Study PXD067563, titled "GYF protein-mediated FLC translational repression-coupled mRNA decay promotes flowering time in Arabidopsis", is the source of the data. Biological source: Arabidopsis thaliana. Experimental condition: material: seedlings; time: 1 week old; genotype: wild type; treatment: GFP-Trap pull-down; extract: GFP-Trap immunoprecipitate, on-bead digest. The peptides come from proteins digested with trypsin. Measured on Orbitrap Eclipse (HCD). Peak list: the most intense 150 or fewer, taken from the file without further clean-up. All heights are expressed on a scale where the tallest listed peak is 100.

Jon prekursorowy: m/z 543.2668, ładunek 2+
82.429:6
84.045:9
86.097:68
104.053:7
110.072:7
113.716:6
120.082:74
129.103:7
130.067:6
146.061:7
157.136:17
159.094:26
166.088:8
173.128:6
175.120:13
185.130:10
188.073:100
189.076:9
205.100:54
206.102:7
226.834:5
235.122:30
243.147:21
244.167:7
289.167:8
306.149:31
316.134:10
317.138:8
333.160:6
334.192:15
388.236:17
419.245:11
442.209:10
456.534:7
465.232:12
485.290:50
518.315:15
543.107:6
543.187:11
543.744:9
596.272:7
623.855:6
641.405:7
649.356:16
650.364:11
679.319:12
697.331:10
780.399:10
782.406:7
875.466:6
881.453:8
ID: IAPHVMMTW
ID confidence: 0.99
PTMs: none
Theoretical neutral mass: 1084.5198 Da
Error: -0.7 ppm
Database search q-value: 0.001
Specificity: one end was not made by the enzyme
Stretches of unproven order: I1-A2, P3-H4
Labelled peaks:
m/z 86.097: imm. L/I
m/z 205.100: y1
m/z 306.149: y2
m/z 159.094: imm. W
m/z 157.136: a2
m/z 649.356: b6
m/z 334.192: int. PHV
m/z 518.315: b5
m/z 465.232: int. PHVM
m/z 650.364: b6 iso1
m/z 419.245: b4
m/z 185.130: b2
m/z 442.209: y7-H2O 2+
m/z 780.399: b7
m/z 881.453: b8
m/z 110.072: imm. H
m/z 206.102: y1 iso1
m/z 104.053: imm. M
m/z 596.272: int. PHVMM